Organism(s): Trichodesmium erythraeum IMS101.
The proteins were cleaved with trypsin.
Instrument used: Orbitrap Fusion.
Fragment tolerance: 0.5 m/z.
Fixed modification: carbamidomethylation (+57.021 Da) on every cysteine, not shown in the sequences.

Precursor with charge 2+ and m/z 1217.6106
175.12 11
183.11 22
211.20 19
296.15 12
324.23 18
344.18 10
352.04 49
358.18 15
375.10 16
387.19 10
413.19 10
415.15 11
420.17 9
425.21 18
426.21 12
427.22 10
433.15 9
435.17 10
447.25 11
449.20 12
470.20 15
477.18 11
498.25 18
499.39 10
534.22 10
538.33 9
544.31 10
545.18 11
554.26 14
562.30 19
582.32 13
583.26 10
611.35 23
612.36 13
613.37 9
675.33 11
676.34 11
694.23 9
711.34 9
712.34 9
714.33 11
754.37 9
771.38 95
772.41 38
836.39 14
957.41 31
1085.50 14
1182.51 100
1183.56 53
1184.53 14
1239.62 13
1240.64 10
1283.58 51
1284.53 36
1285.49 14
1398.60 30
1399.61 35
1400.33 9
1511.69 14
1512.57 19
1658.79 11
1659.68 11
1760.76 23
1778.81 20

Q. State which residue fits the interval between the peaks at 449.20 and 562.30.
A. The gap is 113.10, which matches leucine or isoleucine (L/I), residue mass 113.08.

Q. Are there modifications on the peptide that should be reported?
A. Yes, the peptide carries oxidation on M3.

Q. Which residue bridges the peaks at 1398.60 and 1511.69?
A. They sit 113.09 apart, and that matches leucine or isoleucine (L/I) (residue mass 113.08).

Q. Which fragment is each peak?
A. 175.12 (y1 +R) | 375.10 (y3 +AE) | 771.38 (y7) | 957.41 (y8 +W) | 1085.50 (y10 +GA) | 1182.51 (y11 +P) | 1283.58 (y12 +T) | 1398.60 (y13 +D) | 1511.69 (y14 +I) | 1658.79 (y15 +F) | 352.04 (b3 +FGM[+15.9949]) | 449.20 (b4 +P) | 562.30 (b5 +I) | 675.33 (b6 +L) | 1760.76 (b16) | 358.18 (y3-NH3) | 754.37 (y7-NH3) | 544.31 (b5-H2O) | 545.18 (b5-NH3) | 534.22 (a5) | 772.41 (y7 M+1) | 1183.56 (y11 M+1) | 1284.53 (y12 M+1) | 1659.68 (y15 M+1)

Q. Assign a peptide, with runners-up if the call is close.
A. FGM[+15.9949]PILTFIDTPGAWPGIEAER [99%]

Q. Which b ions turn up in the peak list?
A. b3, b4, b5, b6 and b16.